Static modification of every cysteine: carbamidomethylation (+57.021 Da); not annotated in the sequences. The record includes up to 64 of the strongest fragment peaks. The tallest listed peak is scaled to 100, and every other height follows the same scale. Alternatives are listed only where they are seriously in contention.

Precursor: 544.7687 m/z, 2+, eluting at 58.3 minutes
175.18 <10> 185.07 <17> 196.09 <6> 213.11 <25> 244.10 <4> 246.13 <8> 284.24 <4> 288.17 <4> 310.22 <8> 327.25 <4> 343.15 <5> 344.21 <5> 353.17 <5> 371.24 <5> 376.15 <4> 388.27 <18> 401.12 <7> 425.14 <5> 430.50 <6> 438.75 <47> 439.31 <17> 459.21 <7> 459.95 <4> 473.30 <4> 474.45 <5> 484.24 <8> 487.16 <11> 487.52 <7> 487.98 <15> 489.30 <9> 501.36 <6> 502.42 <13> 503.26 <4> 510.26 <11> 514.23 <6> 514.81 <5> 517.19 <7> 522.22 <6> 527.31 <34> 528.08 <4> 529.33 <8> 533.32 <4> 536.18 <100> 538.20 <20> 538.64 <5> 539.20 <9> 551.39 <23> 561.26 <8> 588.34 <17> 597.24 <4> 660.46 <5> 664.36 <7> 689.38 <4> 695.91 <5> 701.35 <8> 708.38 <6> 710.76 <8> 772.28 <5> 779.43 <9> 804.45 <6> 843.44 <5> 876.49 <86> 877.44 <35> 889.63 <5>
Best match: DPPDLYAAAR (99%)
Modified residues: none
Formula: C48H73N13O16
Theoretical neutral mass: 1087.5298 Da
Explained intensity: 59%
Bonds covered: 8 of 9
Taxon: Prymnesium parvum
Measured neutral mass: 1087.523 Da
Fragment assignments: 175.18 y1; 185.07 a2; 213.11 b2; 246.13 y2; 310.22 b3; 371.24 y4-NH3; 388.27 y4; 425.14 b4; 438.75 y8^2; 510.26 a5; 533.32 y5-H2O; 536.18 parent-H2O^2; 538.20 b5; 551.39 y5; 664.36 y6; 701.35 b6; 772.28 b7; 779.43 y7; 843.44 b8; 876.49 y8; 877.44 y8 iso1

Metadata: The sample was prepared from Prymnesium parvum. The sample: strain: 12B1; material: lyophilized cell pellet; extract: tryptic peptides (urea/SDS lysate). Digestion enzyme: trypsin. The measurements used Orbitrap Fusion as the mass spectrometer and CID for fragmentation. Low-resolution MS/MS; allow 0.5 m/z on fragment masses.